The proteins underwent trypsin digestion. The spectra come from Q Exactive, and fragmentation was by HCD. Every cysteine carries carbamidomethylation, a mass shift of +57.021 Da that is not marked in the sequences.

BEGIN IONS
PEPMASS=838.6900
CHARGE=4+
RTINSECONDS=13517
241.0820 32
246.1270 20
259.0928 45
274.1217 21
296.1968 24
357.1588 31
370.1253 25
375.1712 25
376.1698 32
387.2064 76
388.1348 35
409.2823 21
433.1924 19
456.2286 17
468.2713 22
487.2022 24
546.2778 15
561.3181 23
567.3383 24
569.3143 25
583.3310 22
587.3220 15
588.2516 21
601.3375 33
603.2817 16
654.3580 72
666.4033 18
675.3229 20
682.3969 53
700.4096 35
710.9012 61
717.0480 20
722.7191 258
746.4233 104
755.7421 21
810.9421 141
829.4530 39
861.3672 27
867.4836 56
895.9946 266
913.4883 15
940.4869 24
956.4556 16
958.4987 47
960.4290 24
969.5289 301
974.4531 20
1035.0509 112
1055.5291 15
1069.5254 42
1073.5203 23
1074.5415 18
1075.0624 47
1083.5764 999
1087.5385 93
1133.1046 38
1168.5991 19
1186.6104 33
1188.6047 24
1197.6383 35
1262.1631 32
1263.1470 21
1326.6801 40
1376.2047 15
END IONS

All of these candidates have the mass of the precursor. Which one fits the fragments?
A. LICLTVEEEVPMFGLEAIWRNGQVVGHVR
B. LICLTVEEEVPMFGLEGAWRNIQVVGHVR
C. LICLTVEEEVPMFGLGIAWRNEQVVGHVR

It's A: LICLTVEEEVPMFGLEAIWRNGQVVGHVR. b and y ions matched to peaks: 27 for A, 25 for B and 23 for C.

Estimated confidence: 0.99
What each peak is: y19^2 at 1083.5764, y17^2 at 969.5289, y16^2 at 895.9946, y19^3 at 722.7191, y14^2 at 810.9421, y18^2 at 1035.0509, y13^2 at 746.4233, b9 at 1087.5385, b3 at 387.2064, y11^2 at 654.3580, y12^2 at 710.9012, y15^2 at 867.4836, b6-H2O at 682.3969, b8 at 958.4987, y19-NH3^2 at 1075.0624, internal EE at 259.0928, b9-H2O at 1069.5254, y23^2 at 1326.6801, b7 at 829.4530, y20^2 at 1133.1046, y21^2 at 1197.6383, b6 at 700.4096, internal EEE at 388.1348, b5 at 601.3375, b10 at 1186.6104, y22^2 at 1262.1631, internal EE-H2O at 241.0820, internal PMF at 376.1698, internal CLT-H2O at 357.1588, internal CLT at 375.1712, internal EEE-H2O at 370.1253, y5 at 567.3383, b8-H2O at 940.4869, internal VEEE at 487.2022, y10^2 at 561.3181, y4 at 468.2713, b5-H2O at 583.3310, internal IC at 274.1217, y20^3 at 755.7421, internal IC-CO at 246.1270, internal PMFGLE at 675.3229, internal PMFG at 433.1924, b10-H2O at 1168.5991, y6 at 666.4033, internal PMFGL at 546.2778, y24^2 at 1376.2047